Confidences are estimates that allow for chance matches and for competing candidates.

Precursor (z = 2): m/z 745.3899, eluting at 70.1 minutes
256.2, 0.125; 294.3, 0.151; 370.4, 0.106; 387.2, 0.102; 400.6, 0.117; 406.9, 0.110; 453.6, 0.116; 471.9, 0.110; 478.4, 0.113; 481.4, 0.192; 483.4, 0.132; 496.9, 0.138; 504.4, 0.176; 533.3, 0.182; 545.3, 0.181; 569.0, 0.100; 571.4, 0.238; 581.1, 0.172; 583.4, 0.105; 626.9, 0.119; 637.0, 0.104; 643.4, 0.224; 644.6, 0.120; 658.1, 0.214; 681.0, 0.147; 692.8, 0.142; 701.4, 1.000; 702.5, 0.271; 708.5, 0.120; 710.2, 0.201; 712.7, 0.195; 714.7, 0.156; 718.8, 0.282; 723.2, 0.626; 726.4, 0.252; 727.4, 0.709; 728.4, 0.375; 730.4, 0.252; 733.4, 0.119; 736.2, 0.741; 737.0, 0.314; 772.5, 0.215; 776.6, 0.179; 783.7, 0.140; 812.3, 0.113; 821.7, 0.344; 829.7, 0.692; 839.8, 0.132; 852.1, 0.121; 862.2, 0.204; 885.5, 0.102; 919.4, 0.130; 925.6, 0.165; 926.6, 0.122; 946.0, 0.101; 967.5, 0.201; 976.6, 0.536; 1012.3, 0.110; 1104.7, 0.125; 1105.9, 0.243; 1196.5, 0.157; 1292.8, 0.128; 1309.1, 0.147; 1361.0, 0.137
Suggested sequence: TVAEIFGNSNYLR[Label:13C(6)] - 99%
Elemental formula: C60[13C]6H102N18O21
Theoretical neutral mass: 1488.7668 Da
Precursor mass error: -1.1 ppm
Cleavages seen: 5 of 12
Measured neutral mass: 1488.765 Da
Identified fragments: 736.2 (prec-H2O++); 829.7 (y7); 976.6 (y8); 571.4 (y4); 643.4 (b6-H2O); 772.5 (y6); 1196.5 (b11); 294.3 (y2); 919.4 (b9)

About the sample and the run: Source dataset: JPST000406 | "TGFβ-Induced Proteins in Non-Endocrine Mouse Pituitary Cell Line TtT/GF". The specimen is from Mus musculus. The sample: strain: TtT/GF; material: cultured cells; silac mix: vehicle (light) and SB431542 TGFβ receptor I inhibitor (heavy); fraction: fraction 23. For digestion, trypsin was used. What were the spectra measured on? LTQ Orbitrap. Fragment tolerance: 0.5 m/z.